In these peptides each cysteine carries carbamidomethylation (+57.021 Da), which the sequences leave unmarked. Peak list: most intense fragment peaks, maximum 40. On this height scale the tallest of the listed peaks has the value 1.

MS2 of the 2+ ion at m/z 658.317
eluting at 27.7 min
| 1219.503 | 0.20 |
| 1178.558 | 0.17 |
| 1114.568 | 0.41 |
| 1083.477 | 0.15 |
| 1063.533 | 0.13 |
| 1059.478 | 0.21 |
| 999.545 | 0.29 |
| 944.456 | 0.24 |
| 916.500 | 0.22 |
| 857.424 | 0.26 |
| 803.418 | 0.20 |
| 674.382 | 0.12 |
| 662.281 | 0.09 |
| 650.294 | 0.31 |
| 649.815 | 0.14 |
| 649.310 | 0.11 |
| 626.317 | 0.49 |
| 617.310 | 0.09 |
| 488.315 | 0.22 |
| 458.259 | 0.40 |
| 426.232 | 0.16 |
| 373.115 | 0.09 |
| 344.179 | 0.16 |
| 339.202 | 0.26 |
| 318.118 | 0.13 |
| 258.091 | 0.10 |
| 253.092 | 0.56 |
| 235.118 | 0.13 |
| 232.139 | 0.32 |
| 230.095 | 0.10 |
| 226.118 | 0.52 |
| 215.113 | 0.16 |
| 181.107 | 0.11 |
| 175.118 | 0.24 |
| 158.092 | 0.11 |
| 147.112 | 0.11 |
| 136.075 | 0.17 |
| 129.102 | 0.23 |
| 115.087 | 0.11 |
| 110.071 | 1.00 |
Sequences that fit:
* HDM[Oxidation]LEADVITR (prob. 0.99)
Modified residues: oxidation on M3 | Monoisotopic mass: 1314.6238 Da | Explained intensity: 45% | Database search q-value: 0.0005 | Protein: Spectrin alpha chain, non-erythrocytic 1-like (LOC116308157, A0A6P8J9G7) | Position in protein: 723-733
Fragment matches:
* 110.071 = imm(H)
* 158.092 = y1-NH3
* 175.118 = y1
* 253.092 = b2
* 488.315 = y4
* 626.317 = precursor-CH4SO++
* 649.310 = precursor-H2O++
* 649.815 = precursor-H2O++ M+1
* 674.382 = y6
* 803.418 = y7
* 916.500 = y8
* 1063.533 = y9
* 1114.568 = y10-CH4SO
* 1178.558 = y10

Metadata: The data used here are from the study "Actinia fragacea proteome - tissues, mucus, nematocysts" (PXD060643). Organism of origin: Actinia fragacea. Recorded for this sample: extract: SDT buffer protein extract, trypsin digest. Digestion: trypsin. Fragmentation was carried out by HCD, with Q Exactive HF as the instrument.